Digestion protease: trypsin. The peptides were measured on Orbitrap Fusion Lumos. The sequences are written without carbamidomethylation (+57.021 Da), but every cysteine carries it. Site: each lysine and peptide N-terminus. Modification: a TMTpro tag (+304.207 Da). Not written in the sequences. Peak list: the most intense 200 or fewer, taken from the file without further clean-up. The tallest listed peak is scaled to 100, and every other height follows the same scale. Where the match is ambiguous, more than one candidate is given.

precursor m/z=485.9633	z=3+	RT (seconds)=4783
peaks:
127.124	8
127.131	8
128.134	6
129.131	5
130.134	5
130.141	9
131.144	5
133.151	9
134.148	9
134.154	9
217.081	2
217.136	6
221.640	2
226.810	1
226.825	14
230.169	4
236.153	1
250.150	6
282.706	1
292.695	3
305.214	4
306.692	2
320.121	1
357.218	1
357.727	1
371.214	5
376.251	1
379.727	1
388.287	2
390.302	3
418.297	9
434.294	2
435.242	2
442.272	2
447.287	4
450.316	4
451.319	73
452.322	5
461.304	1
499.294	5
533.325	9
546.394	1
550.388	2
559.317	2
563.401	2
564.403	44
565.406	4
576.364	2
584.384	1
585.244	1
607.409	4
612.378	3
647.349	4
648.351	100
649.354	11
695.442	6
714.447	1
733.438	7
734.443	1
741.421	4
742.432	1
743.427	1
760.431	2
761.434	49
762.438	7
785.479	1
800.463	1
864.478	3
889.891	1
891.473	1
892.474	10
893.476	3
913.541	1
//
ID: IDDLMLK 0.98
PTMs: only the fixed ones; Chemical formula: C53[13C]14H116N10[15N]4O18S; Mass error: +1.2 ppm; Share of listed intensity explained: 80%; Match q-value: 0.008
Fragment annotation: [(451.319, "y1"), (564.403, "y2"), (282.706, "y2^2+"), (695.442, "y3"), (418.297, "b1"), (533.325, "b2"), (648.351, "b3"), (761.434, "b4"), (892.474, "b5"), (434.294, "y1-NH3"), (546.394, "y2-H2O"), (743.427, "b4-H2O"), (390.302, "a1"), (733.438, "a4"), (864.478, "a5"), (305.214, "cleaved tag"), (127.124, "reporter ion"), (127.131, "reporter ion"), (128.134, "reporter ion"), (129.131, "reporter ion"), (130.134, "reporter ion"), (130.141, "reporter ion"), (131.144, "reporter ion"), (133.151, "reporter ion"), (134.148, "reporter ion"), (134.154, "reporter ion"), (452.322, "y1 M+1"), (565.406, "y2 M+1"), (649.354, "b3 M+1"), (734.443, "a4 M+1"), (762.438, "b4 M+1"), (893.476, "b5 M+1")]